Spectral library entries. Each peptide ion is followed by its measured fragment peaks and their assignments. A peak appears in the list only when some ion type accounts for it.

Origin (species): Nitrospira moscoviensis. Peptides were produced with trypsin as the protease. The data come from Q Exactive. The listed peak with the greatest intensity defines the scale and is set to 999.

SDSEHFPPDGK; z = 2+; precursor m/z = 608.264
mz[84.081] = 455 Imm-K-NH3
mz[101.107] = 56 Imm-K
mz[110.071] = 559 Imm-H
mz[120.081] = 75 Imm-F
mz[129.102] = 590 y1-H2O
mz[130.086] = 161 y1-NH3
mz[147.112] = 286 y1
mz[175.071] = 96 a2
mz[186.122] = 196 y2-H2O
mz[187.107] = 68 y2-NH3
mz[203.065] = 210 b2
mz[204.133] = 998 y2
mz[257.138] = 67 y5^2
mz[272.086] = 64 b3-H2O
mz[290.097] = 68 b3
mz[310.138] = 775 internal-PPD
mz[319.158] = 96 y3
mz[336.128] = 63 internal-SEH-H2O
mz[354.139] = 144 internal-SEH
mz[398.202] = 77 y4-H2O
mz[399.199] = 151 y7^2
mz[416.212] = 300 y4
mz[495.254] = 225 y5-H2O
mz[507.237] = 60 y9^2
mz[513.264] = 999 y5
mz[528.204] = 248 a5
mz[538.186] = 76 b5-H2O
mz[556.198] = 405 b5
mz[660.333] = 173 y6
mz[675.268] = 233 a6
mz[685.247] = 75 b6-H2O
mz[703.267] = 353 b6
mz[797.384] = 58 y7
Probability: 99%